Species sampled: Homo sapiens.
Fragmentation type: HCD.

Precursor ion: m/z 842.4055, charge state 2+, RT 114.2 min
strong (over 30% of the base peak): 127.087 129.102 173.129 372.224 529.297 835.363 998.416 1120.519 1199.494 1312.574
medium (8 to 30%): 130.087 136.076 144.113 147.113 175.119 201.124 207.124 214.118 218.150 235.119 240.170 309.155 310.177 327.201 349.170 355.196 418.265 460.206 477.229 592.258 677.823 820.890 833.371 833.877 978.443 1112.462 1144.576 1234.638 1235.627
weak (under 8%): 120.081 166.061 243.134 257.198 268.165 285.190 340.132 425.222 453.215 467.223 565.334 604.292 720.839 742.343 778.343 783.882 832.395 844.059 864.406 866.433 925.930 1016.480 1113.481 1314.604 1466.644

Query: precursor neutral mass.
Evaluating 2 × (m/z − 1.00728) gives 1682.796 Da.

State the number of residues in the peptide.
14 residues in total.

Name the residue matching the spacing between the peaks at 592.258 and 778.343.
The separation is 186.085, consistent with tryptophan (W) at residue mass 186.079.

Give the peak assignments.
147.11 [y(1)], 349.17 [y(3)], 477.23 [y(4)], 592.26 [y(5)], 778.34 [y(6)], 835.36 [y(7)], 998.42 [y(8)], 1112.46 [y(9)], 1199.49 [y(10)], 1312.57 [y(11)], 720.84 [y(12)^2], 372.22 [b(3)], 425.22 [b(7)^2], 604.29 [b(10)^2], 129.10 [y(1)-H2O], 130.09 [y(1)-NH3], 460.21 [y(4)-NH3], 355.20 [b(3)-NH3], 833.88 [prec-NH3^2], 173.13 [internal-IS-CO], 201.12 [internal-IS], 136.08 [imm. Y]

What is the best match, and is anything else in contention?
#1 [Carbamyl]-TVKISNYGWDQSDK (95%)

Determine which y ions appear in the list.
y1, y3, y4, y5, y6, y7, y8, y9, y10, y11 and y12.

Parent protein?
Calcyclin-binding protein (CACYBP, Q9HB71), residues 72 to 85.

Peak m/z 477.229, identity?
m/z 477.229 = y(4); the last 4 residues (QSDK), charge 1+.

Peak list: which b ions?
b3, b7 and b10.